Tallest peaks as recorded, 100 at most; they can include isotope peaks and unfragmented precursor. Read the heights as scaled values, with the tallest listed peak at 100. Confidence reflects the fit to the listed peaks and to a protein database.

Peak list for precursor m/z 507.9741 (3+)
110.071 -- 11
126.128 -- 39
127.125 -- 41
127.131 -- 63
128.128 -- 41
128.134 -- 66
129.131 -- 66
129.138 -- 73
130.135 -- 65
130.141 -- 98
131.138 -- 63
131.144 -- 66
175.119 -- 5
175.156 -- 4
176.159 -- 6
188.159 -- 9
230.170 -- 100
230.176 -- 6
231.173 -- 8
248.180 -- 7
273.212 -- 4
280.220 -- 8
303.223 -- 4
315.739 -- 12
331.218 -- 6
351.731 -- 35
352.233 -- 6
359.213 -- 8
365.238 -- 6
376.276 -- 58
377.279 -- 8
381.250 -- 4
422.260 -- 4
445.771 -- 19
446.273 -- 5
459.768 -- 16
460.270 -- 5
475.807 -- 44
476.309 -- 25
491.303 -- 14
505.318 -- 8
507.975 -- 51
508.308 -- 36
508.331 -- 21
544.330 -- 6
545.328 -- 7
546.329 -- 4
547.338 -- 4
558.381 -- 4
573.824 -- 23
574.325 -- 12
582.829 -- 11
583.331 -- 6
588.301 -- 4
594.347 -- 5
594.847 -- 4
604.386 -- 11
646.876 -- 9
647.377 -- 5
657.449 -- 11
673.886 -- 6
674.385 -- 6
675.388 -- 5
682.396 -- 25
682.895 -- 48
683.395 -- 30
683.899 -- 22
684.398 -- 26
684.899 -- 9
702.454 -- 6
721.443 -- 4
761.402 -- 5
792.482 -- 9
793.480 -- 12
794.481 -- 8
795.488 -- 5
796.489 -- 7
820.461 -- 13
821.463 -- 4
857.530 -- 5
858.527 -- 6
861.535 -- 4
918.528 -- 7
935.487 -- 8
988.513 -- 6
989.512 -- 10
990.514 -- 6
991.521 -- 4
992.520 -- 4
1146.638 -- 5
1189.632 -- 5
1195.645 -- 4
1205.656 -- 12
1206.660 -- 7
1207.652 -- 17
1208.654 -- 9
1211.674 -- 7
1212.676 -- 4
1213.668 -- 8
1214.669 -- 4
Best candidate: [TMT6plex]-K[TMT6plex]DSELDK[TMT6plex] 98%
Molecular formula: C58[13C]12H119N12[15N]3O21; Monoisotopic mass: 1520.9019 Da; Mass error: -0.9 ppm; Share of listed intensity explained: 63%; Cleavages seen: 5 of 6; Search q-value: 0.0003; Residues the ladder does not order: S3-E4
Assignments: 230.170 (cleaved tag), 130.141 (reporter), 129.138 (reporter), 129.131 (reporter), 128.134 (reporter), 131.144 (reporter), 130.135 (reporter), 127.131 (reporter), 131.138 (reporter), 376.276 (y1), 507.975 (prec^3), 128.128 (reporter), 127.125 (reporter), 126.128 (reporter), 508.308 (prec^3+i), 351.731 (b2^2), 573.824 (b6^2), 459.768 (b4^2), 491.303 (y2), 820.461 (y5), 574.325 (b6^2+i), 604.386 (y3), 935.487 (y6), 377.279 (y1+i), 231.173 (cleaved tag+i), 918.528 (b4), 352.233 (b2^2+i), 702.454 (b2), 460.270 (b4^2+i), 1146.638 (b6), 821.463 (y5+i)

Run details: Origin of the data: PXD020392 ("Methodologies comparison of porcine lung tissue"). The sample analysed here came from Sus scrofa domesticus. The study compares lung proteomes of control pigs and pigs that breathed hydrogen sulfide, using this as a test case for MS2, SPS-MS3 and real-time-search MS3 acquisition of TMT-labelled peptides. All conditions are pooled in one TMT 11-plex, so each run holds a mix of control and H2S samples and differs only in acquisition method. Experimental condition: material: lung tissue; tmt mix: control and hydrogen sulfide inhalation lung samples; fraction: fraction 4. The proteins were cleaved with trypsin. Instrument = Orbitrap Fusion Lumos; fragmentation = HCD.